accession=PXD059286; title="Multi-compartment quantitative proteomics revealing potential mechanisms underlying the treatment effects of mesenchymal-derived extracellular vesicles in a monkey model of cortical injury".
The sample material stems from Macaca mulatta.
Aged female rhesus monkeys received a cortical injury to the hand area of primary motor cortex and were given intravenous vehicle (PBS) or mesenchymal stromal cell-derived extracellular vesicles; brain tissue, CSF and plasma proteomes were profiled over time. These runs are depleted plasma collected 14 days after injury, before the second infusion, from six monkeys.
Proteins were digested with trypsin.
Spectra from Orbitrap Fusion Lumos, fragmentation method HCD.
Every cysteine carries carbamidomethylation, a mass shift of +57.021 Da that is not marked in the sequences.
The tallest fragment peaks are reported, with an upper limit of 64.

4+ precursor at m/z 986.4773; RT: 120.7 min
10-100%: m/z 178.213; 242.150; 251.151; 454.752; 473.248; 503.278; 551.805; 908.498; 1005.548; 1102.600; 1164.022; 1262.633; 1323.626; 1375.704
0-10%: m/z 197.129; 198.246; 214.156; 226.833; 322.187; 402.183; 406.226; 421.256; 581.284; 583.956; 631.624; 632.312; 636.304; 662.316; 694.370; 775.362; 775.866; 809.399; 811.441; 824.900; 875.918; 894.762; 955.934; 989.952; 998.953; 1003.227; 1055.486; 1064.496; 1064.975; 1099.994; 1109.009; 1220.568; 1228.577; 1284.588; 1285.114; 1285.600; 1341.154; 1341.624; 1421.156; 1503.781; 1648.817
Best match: LHAVCIN[Deamidated]GRWDPEVTCSMAQIQLCPPPPQIPNSR (98%)
Mods: deamidation on N7
Chemical formula: C169H268N50O51S4
Theoretical neutral mass: 3941.8797 Da
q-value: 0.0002
Source protein: Complement factor H (CFH, H9H3P6)
Taxon: Macaca mulatta
Fragment ions: QI-CO internal = 214.156, QI internal = 242.150, b2+ = 251.151, b3+ = 322.187, QLC internal = 402.183, y7++ = 406.226, b4+ = 421.256, y8++ = 454.752, y4+ = 473.248, y9++ = 503.278, y10++ = 551.805, b5+ = 581.284, b15+++ = 583.956, b11++ = 662.316, b6+ = 694.370, b13++ = 775.362, b13++ isotope = 775.866, b7+ = 809.399, y7+ = 811.441, b14++ = 824.900, y8+ = 908.498, b17-H2O++ = 989.952, b17++ = 998.953, y9+ = 1005.548, b19++ = 1099.994, y10+ = 1102.600, b20++ = 1164.022, b21++ = 1220.568, y11+ = 1262.633, b22++ = 1284.588, b11+ = 1323.626, y12+ = 1375.704, b24++ = 1421.156, y13+ = 1503.781